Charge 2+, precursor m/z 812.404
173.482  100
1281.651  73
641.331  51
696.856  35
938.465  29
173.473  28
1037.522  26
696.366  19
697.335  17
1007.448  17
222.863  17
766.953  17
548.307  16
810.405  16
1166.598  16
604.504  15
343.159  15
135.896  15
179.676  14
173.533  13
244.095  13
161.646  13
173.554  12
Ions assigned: y5 (548.307) | y7 (810.405) | y8 (938.465) | y9 (1037.522) | y11 (1281.651) | y11++ (641.331) | b3 (343.159) | y10-H2O (1166.598) | y12-H2O++ (696.366) | y12-NH3++ (696.856) | internal DQ (244.095)
Likeliest peptide: VDQPFVQDFTGDKK
Probability correct: 90%
Mods: none; Calculated monoisotopic mass: 1622.7940 Da; Bonds covered: 5 of 13; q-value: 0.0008; Precursor neutral mass: 1622.793 Da; Order not shown by the fragments: V1-Q3, P4-F5, D8-F9, T10-K14

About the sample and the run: Biological source: Mytilus edulis. Cleaved with trypsin. The experiment used Orbitrap Fusion as its mass spectrometer.